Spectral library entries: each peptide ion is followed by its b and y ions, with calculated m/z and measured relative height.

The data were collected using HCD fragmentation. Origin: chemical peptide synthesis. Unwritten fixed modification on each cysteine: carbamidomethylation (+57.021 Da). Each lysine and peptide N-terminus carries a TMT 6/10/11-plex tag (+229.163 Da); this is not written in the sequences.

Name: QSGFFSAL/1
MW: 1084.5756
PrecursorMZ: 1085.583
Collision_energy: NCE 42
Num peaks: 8
132.102 3 y1
203.139 3 y2
358.229 100 b1
445.261 55 b2
502.282 81 b3
649.351 35 b4
796.419 10 b5
883.451 3 b6

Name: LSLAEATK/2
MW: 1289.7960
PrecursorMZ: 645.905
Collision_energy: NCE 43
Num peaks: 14
343.254 80 b1
376.276 58 y1
430.286 100 b2
477.323 43 y2
543.370 50 b3
548.361 49 y3
614.407 47 b4
677.403 24 y4
743.450 51 b5
748.440 28 y5
814.487 18 b6
861.524 8 y6
915.535 5 b7
948.556 20 y7

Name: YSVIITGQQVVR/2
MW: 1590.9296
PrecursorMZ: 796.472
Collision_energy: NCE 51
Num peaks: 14
175.119 47 y1
274.187 7 y2
373.256 5 y3
393.234 46 b1
394.225 4 y7²⁺
480.266 93 b2
579.334 100 b3
686.394 8 y6
692.418 85 b4
787.442 4 y7
805.502 16 b5
900.526 5 y8
906.550 4 b6
1013.610 4 y9

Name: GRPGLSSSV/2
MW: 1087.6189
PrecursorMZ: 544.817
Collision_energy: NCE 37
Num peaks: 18
118.086 27 y1
205.118 100 y2
287.192 5 b1
292.150 14 y3
299.187 8 b4²⁺
355.729 13 b5²⁺
379.182 7 y4
399.245 33 b6²⁺
442.761 41 b7²⁺
443.293 23 b2
486.277 89 b8²⁺
597.367 2 b4
646.341 33 y7
710.451 5 b5
797.483 4 b6
802.442 2 y8
884.515 7 b7
971.547 4 b8

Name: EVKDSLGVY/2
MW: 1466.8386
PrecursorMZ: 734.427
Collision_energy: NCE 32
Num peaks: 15
182.081 4 y1
281.150 2 y2
359.213 11 b1
458.281 6 b2
465.787 100 b4²⁺
509.303 26 b5²⁺
565.845 33 b6²⁺
594.355 100 b7²⁺
643.890 68 b8²⁺
930.566 2 b4
1010.572 3 y7
1017.598 1 b5
1109.640 3 y8
1130.682 4 b6
1187.704 3 b7

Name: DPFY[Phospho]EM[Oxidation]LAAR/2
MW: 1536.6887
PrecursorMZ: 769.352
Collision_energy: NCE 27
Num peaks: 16
175.119 12 y1
246.156 7 y2
317.193 7 y3
345.197 100 b1
430.277 3 y4
577.313 2 y5
589.318 2 b3
597.257 3 y9²⁺
706.355 1 y6
832.348 2 b4
961.391 4 b5
1108.426 2 b6
1193.506 18 y9
1221.510 1 b7
1292.547 1 b8
1363.584 2 b9

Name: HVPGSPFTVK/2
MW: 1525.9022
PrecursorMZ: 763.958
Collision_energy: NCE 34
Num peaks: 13
367.229 77 b1
376.276 25 y1
466.298 90 b2
475.344 6 y2
576.392 6 y3
580.847 2 y9²⁺
620.372 2 b4
707.404 9 b5
820.513 19 y5
907.545 4 y6
964.567 4 y7
1061.619 100 y8
1160.688 15 y9

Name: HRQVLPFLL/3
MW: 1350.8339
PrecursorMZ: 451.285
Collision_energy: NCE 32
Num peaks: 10
132.102 20 y1
245.186 5 y2
326.198 2 b3²⁺
375.732 8 b4²⁺
432.274 41 b5²⁺
480.801 48 b6²⁺
554.335 100 b7²⁺
610.877 16 b8²⁺
863.541 5 b5
1107.662 4 b7

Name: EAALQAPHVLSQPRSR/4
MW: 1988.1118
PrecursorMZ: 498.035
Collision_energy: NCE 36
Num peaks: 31
175.119 29 y1
258.156 1 y4²⁺
262.151 4 y2
359.213 13 b1
360.540 30 y9³⁺
365.701 4 y6²⁺
392.891 28 y10³⁺
416.570 3 y11³⁺
422.243 26 y7²⁺
430.250 19 b2
471.778 61 y8²⁺
501.287 100 b3
515.305 11 y4
524.293 9 b8²⁺
540.307 53 y9²⁺
573.827 3 b9²⁺
588.833 94 y10²⁺
605.674 3 b15³⁺
614.371 67 b4
624.352 27 y11²⁺
630.369 4 b10²⁺
643.363 6 y5
688.381 14 y12²⁺
730.395 7 y6
742.430 40 b5
744.923 3 y13²⁺
786.441 5 b13²⁺
813.467 22 b6
815.960 4 y15²⁺
843.480 11 y7
942.548 9 y8

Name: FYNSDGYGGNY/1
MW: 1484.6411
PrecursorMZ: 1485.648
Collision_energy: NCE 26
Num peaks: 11
377.239 12 b1
540.302 13 b2
654.345 19 b3
741.377 12 b4
856.404 100 b5
913.425 19 b6
1076.489 44 b7
1109.417 5 y10
1133.510 21 b8
1190.532 15 b9
1304.574 32 b10

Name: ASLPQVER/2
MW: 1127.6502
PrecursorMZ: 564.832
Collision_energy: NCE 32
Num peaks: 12
175.119 99 y1
301.207 16 b1
304.162 4 y2
388.239 22 b2
403.230 3 y3
501.323 100 b3
628.341 33 y5
726.435 77 b5
741.425 12 y6
825.503 32 b6
828.457 49 y7
954.546 61 b7